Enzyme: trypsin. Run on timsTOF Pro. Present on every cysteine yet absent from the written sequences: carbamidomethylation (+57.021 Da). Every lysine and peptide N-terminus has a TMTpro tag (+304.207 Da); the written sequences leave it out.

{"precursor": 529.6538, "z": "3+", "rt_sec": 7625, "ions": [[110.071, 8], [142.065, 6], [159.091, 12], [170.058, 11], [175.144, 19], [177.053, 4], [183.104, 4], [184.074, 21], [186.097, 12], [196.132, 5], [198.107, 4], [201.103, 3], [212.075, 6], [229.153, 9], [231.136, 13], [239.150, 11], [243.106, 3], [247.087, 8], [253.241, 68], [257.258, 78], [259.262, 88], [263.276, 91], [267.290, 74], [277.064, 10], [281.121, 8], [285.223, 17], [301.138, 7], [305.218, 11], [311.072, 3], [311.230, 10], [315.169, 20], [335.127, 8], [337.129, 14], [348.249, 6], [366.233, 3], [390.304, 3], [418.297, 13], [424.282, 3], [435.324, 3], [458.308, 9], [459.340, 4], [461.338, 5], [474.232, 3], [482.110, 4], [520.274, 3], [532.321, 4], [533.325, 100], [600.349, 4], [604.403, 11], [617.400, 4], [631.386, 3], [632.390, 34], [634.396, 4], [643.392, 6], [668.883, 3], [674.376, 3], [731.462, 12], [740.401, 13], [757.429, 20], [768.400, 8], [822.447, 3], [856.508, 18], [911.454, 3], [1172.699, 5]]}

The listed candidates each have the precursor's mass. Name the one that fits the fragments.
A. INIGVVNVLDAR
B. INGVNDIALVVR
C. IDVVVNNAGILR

Answer: C

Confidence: 0.99
Matched peaks:
m/z 533.325: b2
m/z 632.390: b3
m/z 757.429: y7
m/z 856.508: y8
m/z 418.297: b1
m/z 740.401: y7-NH3
m/z 731.462: b4
m/z 604.403: a3
m/z 458.308: y4
m/z 643.392: y6
m/z 390.304: a1